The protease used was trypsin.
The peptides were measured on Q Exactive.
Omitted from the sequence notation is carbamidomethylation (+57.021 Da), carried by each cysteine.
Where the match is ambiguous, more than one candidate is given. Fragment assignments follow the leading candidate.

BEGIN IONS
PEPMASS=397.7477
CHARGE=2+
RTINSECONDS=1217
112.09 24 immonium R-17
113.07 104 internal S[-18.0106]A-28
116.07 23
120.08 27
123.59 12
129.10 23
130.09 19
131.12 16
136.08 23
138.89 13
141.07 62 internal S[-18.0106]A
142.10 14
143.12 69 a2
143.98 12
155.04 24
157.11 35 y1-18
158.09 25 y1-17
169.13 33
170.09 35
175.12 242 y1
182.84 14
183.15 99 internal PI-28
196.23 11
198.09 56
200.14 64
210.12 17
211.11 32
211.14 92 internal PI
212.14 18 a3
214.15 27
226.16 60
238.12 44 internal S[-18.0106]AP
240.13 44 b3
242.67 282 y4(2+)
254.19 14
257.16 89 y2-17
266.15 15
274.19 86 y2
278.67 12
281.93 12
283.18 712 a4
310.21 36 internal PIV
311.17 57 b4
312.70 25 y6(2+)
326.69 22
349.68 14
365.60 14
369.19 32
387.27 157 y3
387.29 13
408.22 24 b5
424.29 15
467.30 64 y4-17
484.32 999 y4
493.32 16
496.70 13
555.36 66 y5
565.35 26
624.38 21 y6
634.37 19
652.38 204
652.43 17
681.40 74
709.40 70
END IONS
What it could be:
1. GLS[-18.0106]APIVR 0.90
PTMs: dehydration on S3 | Chemical formula: C36H63N11O9 | Calculated mass: 793.4810 Da | Precursor error: -0.2 ppm | Order taken from the database: G1-L2